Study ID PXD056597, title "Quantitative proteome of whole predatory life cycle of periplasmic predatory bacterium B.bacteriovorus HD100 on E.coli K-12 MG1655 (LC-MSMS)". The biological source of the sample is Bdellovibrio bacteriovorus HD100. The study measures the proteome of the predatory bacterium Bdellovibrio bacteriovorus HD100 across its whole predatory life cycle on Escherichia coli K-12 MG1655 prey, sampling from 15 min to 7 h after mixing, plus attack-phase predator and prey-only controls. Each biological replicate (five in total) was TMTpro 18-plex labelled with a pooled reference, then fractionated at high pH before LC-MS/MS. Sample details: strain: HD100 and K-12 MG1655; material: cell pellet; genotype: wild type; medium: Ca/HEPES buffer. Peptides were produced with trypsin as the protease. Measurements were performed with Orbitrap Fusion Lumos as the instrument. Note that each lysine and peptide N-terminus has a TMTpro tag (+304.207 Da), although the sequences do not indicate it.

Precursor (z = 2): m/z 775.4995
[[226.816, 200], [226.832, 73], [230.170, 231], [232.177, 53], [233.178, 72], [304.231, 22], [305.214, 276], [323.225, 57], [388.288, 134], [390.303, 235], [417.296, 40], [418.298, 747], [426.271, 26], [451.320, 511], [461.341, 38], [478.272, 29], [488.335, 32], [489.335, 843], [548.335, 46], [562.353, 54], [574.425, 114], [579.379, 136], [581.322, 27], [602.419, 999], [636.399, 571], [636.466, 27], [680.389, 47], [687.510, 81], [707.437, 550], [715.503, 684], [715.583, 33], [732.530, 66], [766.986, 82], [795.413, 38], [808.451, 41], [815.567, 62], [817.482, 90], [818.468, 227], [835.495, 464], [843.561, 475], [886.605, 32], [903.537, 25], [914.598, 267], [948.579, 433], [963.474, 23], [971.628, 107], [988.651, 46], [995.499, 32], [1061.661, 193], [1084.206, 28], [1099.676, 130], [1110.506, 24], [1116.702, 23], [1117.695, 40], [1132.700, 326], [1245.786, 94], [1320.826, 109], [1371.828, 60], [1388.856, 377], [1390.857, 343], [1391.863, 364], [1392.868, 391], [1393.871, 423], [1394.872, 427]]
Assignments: 305.214 cleaved tag | 390.303 a1 | 418.298 b1 | 426.271 internal ALIQ | 451.320 y1 | 461.341 a2 | 489.335 b2 | 562.353 y2-17 | 574.425 a3 | 579.379 y2 | 602.419 b3 | 636.399 y3 | 687.510 a4 | 707.437 y4 | 715.503 b4 | 766.986 precursor-17^2 | 815.567 a5 | 818.468 y5-17 | 835.495 y5 | 843.561 b5 | 886.605 a6 | 914.598 b6 | 948.579 y6 | 971.628 b7 | 1061.661 y7 | 1099.676 b8 | 1132.700 y8
Peptide matches:
1) LALIQAGQK	near certain
Modified residues: only the fixed ones; Chemical formula: C58[13C]14H126N14[15N]4O18; Intensity explained: 67%; Backbone bonds with an ion: 8 of 8; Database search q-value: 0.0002; From protein: Type 2 DNA topoisomerase 6 subunit B (top6B, Q6MJB6); Position in protein: 451-459; Protein's organism: Bdellovibrio bacteriovorus; Neutral mass: 1548.984 Da